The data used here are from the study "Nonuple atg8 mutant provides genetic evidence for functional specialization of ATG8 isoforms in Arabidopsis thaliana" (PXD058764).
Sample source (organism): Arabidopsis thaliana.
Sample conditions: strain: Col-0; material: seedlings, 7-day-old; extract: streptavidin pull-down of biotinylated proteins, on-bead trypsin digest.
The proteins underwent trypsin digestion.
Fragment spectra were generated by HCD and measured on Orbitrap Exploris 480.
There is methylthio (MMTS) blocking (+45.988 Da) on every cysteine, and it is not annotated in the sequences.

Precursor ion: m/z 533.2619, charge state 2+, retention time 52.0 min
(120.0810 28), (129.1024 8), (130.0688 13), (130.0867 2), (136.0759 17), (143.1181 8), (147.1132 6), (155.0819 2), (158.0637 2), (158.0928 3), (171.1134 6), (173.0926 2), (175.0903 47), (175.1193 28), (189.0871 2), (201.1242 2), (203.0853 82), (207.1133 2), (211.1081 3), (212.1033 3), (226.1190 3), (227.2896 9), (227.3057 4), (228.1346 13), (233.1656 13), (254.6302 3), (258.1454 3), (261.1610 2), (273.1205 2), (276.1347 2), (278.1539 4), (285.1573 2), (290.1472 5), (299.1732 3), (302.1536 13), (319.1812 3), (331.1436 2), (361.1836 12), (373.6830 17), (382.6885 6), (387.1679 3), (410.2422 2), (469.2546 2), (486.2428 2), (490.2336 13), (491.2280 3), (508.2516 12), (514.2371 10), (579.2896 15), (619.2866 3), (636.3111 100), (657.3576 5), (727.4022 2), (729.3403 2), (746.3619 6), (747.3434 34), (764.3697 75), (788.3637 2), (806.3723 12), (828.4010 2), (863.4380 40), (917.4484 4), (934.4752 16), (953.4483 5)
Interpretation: MAVQGAFADR (prob. 99%)
Mods: none; Monoisotopic mass: 1064.5073 Da; Precursor error: +1.8 ppm; Share of listed intensity explained: 77%; Cleavages seen: 9 of 9; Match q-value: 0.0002; Precursor neutral mass: 1064.509 Da; Residues the ladder does not order: none
Ions assigned:
m/z 175.1193: y1+
m/z 290.1472: y2+
m/z 361.1836: y3+
m/z 508.2516: y4+
m/z 579.2896: y5+
m/z 636.3111: y6+
m/z 764.3697: y7+
m/z 382.6885: y7++
m/z 863.4380: y8+
m/z 934.4752: y9+
m/z 203.0853: b2+
m/z 302.1536: b3+
m/z 158.0928: y1-NH3+
m/z 273.1205: y2-NH3+
m/z 491.2280: y4-NH3+
m/z 619.2866: y6-NH3+
m/z 746.3619: y7-H2O+
m/z 747.3434: y7-NH3+
m/z 373.6830: y7-H2O++
m/z 917.4484: y9-NH3+
m/z 175.0903: a2+
m/z 143.1181: int(AV-CO)
m/z 171.1134: int(AV)
m/z 228.1346: int(VQ)
m/z 276.1347: int(GAF)
m/z 285.1573: int(VQG)
m/z 299.1732: int(AVQ)
m/z 120.0810: imm F